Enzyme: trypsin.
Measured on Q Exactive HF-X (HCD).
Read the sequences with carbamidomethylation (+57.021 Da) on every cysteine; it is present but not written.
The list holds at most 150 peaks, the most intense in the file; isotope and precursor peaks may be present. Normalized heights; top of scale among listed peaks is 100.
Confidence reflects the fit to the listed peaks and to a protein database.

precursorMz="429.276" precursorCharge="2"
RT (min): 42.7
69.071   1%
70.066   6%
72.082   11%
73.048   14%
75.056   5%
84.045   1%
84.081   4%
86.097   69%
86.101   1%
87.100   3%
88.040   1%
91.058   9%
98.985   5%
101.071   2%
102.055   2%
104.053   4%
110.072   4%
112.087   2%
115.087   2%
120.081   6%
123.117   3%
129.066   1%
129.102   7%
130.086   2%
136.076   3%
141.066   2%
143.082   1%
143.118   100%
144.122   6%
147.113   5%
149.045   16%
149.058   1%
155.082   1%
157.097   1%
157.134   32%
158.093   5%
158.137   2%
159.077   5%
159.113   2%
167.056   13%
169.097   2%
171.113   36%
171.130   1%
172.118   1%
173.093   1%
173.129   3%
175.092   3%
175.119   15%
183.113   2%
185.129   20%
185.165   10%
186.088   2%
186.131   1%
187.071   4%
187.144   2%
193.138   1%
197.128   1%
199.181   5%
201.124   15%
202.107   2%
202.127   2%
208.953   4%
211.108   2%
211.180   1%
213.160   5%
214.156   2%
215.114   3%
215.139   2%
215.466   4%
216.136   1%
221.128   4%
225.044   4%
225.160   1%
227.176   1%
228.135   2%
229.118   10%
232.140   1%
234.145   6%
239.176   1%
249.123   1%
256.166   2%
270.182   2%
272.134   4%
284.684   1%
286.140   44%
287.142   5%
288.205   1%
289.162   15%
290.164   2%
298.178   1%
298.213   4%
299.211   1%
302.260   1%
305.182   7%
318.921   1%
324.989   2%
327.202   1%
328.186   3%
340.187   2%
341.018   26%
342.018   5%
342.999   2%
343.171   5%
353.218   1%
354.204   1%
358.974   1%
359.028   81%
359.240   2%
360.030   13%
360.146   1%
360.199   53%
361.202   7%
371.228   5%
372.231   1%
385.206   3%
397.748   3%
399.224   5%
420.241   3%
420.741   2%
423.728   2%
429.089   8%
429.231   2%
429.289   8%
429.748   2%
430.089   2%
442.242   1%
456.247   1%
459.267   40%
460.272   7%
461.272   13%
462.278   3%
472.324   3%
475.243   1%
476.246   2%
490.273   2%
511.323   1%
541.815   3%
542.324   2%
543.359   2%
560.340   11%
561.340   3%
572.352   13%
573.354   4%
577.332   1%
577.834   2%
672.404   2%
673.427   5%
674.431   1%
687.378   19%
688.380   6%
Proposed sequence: ALIVGVASK
Confidence in the match: 99%
PTMs: none; Chemical formula: C39H72N10O11; Bond coverage: 6 of 8; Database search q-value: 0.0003; Neutral mass: 856.537 Da
Matched peaks: immonium L/I at 86.097; a2 at 157.134; b2 at 185.129; y5 at 461.272; y6 at 560.340; immonium V at 72.082; y3 at 305.182; y1-H2O at 129.102; y2 at 234.145; y7 at 673.427; y1 at 147.113; b3 at 298.213; immonium K-NH3 at 84.081; immonium L/I isotope at 87.100; y5 isotope at 462.278; y6 isotope at 561.340; y1-NH3 at 130.086; internal IVG at 270.182; internal VGV at 256.166; internal GVA at 228.135; a2 isotope at 158.137; y7 isotope at 674.431; internal VGVA at 327.202; y2-H2O at 216.136; b2 isotope at 186.131